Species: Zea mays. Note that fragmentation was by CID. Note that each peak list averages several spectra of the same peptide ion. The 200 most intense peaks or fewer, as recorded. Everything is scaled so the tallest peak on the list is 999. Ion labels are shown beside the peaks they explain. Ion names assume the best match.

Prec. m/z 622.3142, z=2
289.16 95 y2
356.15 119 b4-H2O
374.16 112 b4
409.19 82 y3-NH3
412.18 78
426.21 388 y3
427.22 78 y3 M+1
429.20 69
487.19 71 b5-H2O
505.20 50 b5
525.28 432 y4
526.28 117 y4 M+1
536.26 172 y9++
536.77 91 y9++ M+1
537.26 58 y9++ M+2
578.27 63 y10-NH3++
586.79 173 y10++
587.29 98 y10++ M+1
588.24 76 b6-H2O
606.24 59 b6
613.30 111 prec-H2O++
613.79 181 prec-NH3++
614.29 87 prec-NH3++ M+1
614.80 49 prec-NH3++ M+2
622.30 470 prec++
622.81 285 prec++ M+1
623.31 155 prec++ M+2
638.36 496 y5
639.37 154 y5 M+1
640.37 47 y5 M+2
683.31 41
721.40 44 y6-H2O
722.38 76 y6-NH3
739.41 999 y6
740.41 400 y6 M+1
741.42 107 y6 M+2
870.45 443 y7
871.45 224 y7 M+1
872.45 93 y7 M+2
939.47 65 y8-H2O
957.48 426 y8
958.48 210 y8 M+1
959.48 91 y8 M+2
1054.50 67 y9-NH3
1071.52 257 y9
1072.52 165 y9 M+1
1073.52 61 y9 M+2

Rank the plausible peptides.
{"ATNSMTLVHNR": 0.99}